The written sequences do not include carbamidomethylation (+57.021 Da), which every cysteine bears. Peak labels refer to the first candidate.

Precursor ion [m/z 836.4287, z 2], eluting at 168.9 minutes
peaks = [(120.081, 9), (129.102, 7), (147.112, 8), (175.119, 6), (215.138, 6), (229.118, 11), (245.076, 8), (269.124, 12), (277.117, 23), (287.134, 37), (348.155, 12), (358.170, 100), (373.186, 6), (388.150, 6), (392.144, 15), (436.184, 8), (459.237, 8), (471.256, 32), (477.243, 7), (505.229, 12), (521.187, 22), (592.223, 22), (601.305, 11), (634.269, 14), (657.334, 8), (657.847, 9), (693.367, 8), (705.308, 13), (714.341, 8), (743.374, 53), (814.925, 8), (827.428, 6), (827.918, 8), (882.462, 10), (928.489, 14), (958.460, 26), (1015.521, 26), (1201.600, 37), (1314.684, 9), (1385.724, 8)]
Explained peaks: [(147.112, "y1"), (436.184, "y3"), (743.374, "y6"), (928.489, "y8"), (1015.521, "y9"), (1201.600, "y10"), (601.305, "y10(2+)"), (1314.684, "y11"), (657.847, "y11(2+)"), (1385.724, "y12"), (693.367, "y12(2+)"), (287.134, "b3"), (358.170, "b4"), (471.256, "b5"), (657.334, "b6"), (129.102, "y1-H2O"), (269.124, "b3-H2O"), (827.428, "precursor-H2O(2+)"), (827.918, "precursor-NH3(2+)"), (459.237, "internal WSGK")]
Call: (carb)-GSVAIWSGKPPICEK, 0.99
Theoretical neutral mass: 1670.8450 Da
Precursor mass error: -1.3 ppm
Share of listed intensity explained: 63%
Observed mass: 1670.843 Da
Stretches of unproven order: G1-V3, G8-K9, P10-I12, C13-E14

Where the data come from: Sample from Homo sapiens. Conditions of this sample: material: cell line; strain: 59M. Proteins were subjected to digestion with trypsin. Precursor fragmentation: HCD.